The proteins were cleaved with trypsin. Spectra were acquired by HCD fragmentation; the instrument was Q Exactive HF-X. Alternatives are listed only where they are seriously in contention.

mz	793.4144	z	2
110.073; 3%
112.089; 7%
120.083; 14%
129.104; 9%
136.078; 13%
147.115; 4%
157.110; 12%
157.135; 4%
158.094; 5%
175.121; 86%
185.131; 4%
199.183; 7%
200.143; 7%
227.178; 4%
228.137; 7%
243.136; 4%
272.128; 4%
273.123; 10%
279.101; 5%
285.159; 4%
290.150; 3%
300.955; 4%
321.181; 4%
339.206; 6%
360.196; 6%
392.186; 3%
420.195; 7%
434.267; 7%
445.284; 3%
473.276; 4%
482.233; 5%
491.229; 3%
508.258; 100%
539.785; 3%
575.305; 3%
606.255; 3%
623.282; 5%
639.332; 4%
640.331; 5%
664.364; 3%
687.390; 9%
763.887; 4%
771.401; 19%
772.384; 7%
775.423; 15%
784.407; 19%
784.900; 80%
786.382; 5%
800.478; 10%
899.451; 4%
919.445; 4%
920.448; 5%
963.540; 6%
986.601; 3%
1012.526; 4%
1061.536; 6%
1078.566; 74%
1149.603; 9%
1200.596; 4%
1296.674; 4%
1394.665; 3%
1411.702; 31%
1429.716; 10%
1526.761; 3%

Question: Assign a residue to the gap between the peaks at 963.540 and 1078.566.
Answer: The spacing comes out at 115.026. That corresponds to aspartate (D), residue mass 115.027.

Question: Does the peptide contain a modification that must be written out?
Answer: None to report.

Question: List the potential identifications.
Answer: RGTASTILYDAFDR
Assignment confidence: 0.99
Also possible: nothing close

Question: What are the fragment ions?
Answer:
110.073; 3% [none]
112.089; 7% [Imm-R-17]
120.083; 14% [Imm-F]
129.104; 9% [none]
136.078; 13% [Imm-Y]
147.115; 4% [none]
157.110; 12% [y1-18]
157.135; 4% [none]
158.094; 5% [y1-17]
175.121; 86% [y1]
185.131; 4% [none]
199.183; 7% [int. IL-28]
200.143; 7% [none]
227.178; 4% [int. IL]
228.137; 7% [none]
243.136; 4% [none]
272.128; 4% [none]
273.123; 10% [y2-17]
279.101; 5% [int. YD]
285.159; 4% [none]
290.150; 3% [y2]
300.955; 4% [none]
321.181; 4% [none]
339.206; 6% [none]
360.196; 6% [none]
392.186; 3% [int. LYD]
420.195; 7% [y3-17]
434.267; 7% [none]
445.284; 3% [none]
473.276; 4% [none]
482.233; 5% [none]
491.229; 3% [y4-17]
508.258; 100% [y4]
539.785; 3% [b10^2]
575.305; 3% [b11^2]
606.255; 3% [y5-17]
623.282; 5% [y5]
639.332; 4% [none]
640.331; 5% [b12-17^2]
664.364; 3% [none]
687.390; 9% [b7]
763.887; 4% [none]
771.401; 19% [none]
772.384; 7% [none]
775.423; 15% [none]
784.407; 19% [p-18^2]
784.900; 80% [p-17^2]
786.382; 5% [none]
800.478; 10% [b8]
899.451; 4% [none]
919.445; 4% [none]
920.448; 5% [none]
963.540; 6% [b9]
986.601; 3% [none]
1012.526; 4% [y8]
1061.536; 6% [b10-17]
1078.566; 74% [b10]
1149.603; 9% [b11]
1200.596; 4% [y10]
1296.674; 4% [b12]
1394.665; 3% [b13-17]
1411.702; 31% [b13]
1429.716; 10% [y13]
1526.761; 3% [none]

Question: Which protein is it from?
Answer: Small ribosomal subunit protein uS7 (rpsG, A0AB35G099, Leuconostoc gelidum), residues 36 to 49.

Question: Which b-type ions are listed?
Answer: b7, b8, b9, b10, b11, b12 and b13.

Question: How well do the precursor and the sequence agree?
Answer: From the calculated m/z, 793.4021, an error of +15.5 ppm follows.

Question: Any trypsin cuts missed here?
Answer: Cleavage did not occur after R1; the total is 1.